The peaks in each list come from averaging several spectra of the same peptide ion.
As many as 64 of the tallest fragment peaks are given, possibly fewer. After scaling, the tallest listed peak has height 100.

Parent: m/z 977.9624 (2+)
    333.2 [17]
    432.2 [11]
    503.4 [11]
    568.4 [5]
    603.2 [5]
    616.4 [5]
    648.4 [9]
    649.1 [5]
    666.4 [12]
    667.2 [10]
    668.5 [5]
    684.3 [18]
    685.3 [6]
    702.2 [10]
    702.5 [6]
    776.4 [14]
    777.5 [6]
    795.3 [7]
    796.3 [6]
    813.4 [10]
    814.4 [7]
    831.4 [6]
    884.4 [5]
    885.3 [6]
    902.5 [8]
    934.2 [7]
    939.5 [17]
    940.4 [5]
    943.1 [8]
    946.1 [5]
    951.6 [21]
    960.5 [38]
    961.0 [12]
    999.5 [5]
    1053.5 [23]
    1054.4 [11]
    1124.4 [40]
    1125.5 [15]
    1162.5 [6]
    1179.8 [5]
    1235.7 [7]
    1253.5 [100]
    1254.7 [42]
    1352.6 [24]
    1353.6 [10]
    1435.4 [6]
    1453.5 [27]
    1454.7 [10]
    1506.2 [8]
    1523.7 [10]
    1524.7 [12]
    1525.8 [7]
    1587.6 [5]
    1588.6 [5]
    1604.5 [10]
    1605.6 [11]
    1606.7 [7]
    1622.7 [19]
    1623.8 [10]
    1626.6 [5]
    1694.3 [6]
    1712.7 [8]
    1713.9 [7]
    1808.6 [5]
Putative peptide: NQSTATVEANYC(cam)LAVADK (99%)
Modified residues: carbamidomethylation on C12; Formula: C81H131N23O31S; Explained intensity: 65%; Protein match: DNA-directed RNA polymerase I subunit rpa49 (rpa49, O14086); Protein positions: 80-97; Taxon: Schizosaccharomyces pombe; Order not fixed by the main ion series: N1-Q2, S3-T4, A5-T6, A16-K18
Peak identities: 1253.5 [y11], 1254.7 [y11 isotope], 1124.4 [y10], 1352.6 [y12], 1053.5 [y9], 1622.7 [b15], 684.3 [b7-H2O], 939.5 [y8], 333.2 [y3], 1125.5 [y10 isotope], 776.4 [y7], 1524.7 [y14], 1054.4 [y9 isotope], 1605.6 [b15-NH3], 503.4 [y5], 432.2 [y4], 1623.8 [b15 isotope], 1353.6 [y12 isotope], 702.2 [b7], 813.4 [b8-H2O or y15 2+], 1523.7 [b14], 1712.7 [y16], 902.5 [b9], 1606.7 [b15-NH3 isotope], 1525.8 [y14 isotope], 777.5 [y7 isotope], 1162.5 [b11-NH3], 885.3 [b9-NH3], 831.4 [b8], 616.4 [y6], 940.4 [y8 isotope], 999.5 [b10-NH3], 603.2 [b6], 884.4 [b9-H2O]

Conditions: Taxon: Schizosaccharomyces pombe. Fragmentation = CID. Fragments were measured at unit resolution, so match them within 0.5 m/z.